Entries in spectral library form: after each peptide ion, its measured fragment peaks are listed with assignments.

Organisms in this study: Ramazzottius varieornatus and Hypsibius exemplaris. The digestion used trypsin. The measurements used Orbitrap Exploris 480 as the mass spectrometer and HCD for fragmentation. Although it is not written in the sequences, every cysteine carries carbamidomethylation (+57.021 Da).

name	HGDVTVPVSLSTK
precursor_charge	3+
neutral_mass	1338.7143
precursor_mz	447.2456
#mz,Height,assignment
145.05,13,
147.11,11,y1
162.08,10,
169.13,51,int VP-CO
173.13,6,int VT-CO
191.10,6,
195.09,14,b2
197.13,18,int VP
201.12,7,int VT
202.11,49,
246.61,14,b5-H2O++
247.14,6,
248.16,8,y2
255.13,6,
282.15,4,
284.16,13,int PVS
292.10,7,b3-H2O
310.11,22,b3
335.19,22,y3
355.16,4,
366.22,74,y7++
371.19,6,
381.19,9,a4
409.18,31,b4
415.22,4,int DVTV
466.21,8,
474.21,5,
482.24,4,a5
484.28,6,int PVSLS
492.22,100,b5-H2O
510.23,49,b5
510.32,4,
535.31,69,y5
563.30,6,
581.31,6,a6
591.29,22,b6-H2O
609.30,25,b6
634.38,34,y6
731.43,79,y7
731.59,4,
Estimated confidence: 0.99

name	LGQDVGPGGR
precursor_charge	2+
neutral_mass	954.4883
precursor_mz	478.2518
#mz,Height,assignment
101.07,40,imm. Q
102.06,41,
118.89,34,
119.94,33,
126.56,34,
386.21,51,y4
443.24,100,y5
542.31,40,y6
657.33,81,y7
785.38,37,y8
842.41,98,y9
885.13,36,
Estimated confidence: 0.99

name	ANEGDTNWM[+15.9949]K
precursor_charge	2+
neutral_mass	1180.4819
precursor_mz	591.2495
#mz,Height,assignment
129.10,25,y1-H2O
130.07,5,
130.09,16,y1-NH3
141.07,41,
147.11,32,y1
158.09,16,a2
169.06,54,b2-NH3
186.09,100,b2
216.10,12,int TN
218.15,7,
226.08,7,int NE-H2O
230.15,8,y2-CH4SO
244.09,21,int NE
270.11,6,
284.09,6,
294.15,32,y2
298.10,26,b3-NH3
309.12,13,
315.13,11,b3
355.13,12,b4-NH3
416.23,8,y3-CH4SO
480.23,22,y3
481.19,8,
513.31,6,
529.70,5,
574.22,6,
594.27,16,y4
631.33,13,
685.26,5,
695.32,32,y5
729.41,7,
746.35,13,y6-CH4SO
803.37,44,y7-CH4SO
810.35,21,y6
850.34,5,y7-NH3
867.37,66,y7
914.40,13,
932.41,36,y8-CH4SO
978.41,13,y8-H2O
996.41,44,y8
Estimated confidence: 0.99

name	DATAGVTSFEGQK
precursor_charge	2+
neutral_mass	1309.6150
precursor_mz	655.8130
#mz,Height,assignment
136.08,7,
145.10,16,int AT-CO
147.11,9,y1
155.08,7,int AT-H2O
159.08,25,a2
173.09,11,int AT
187.07,38,b2
199.18,17,
227.18,10,
230.11,12,int TAG
242.11,9,
243.10,8,
245.13,6,
258.14,5,y2-NH3
260.12,6,a3
270.11,45,b3-H2O
288.12,27,b3
301.19,5,
313.15,9,
329.18,6,int TAGV
332.19,26,y3
341.14,18,b4-H2O
398.17,12,b5-H2O
416.18,15,b5
461.24,13,y4
497.24,11,b6-H2O
553.78,5,y11-H2O++
608.30,13,y5
695.34,25,y6
778.37,6,y7-H2O
796.38,100,y7
838.35,7,
839.38,5,
895.45,27,y8
934.46,5,y9-H2O
952.47,94,y9
971.41,8,
1023.51,47,y10
1083.48,7,
1124.56,8,y11
Estimated confidence: 0.99

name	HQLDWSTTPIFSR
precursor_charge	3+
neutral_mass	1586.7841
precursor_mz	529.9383
#mz,Height,assignment
159.09,26,imm. W
173.13,16,
175.12,8,y1
183.15,16,
185.09,15,
190.24,6,
193.23,6,
201.12,7,
262.15,8,y2
266.12,18,b2
295.11,6,
310.18,33,y5++
393.22,6,
409.22,23,y3
413.21,7,
494.24,25,b4
522.30,20,y4
557.36,23,
574.36,9,
617.61,6,
619.36,100,y5
652.32,9,a5
680.31,18,b5
702.34,7,
720.41,14,y6
749.33,8,b6-H2O
767.36,8,b6
785.43,8,
821.46,7,y7
850.38,13,b7-H2O
872.47,8,
930.49,14,
982.36,6,
1225.33,7,
1439.99,7,
Estimated confidence: 0.99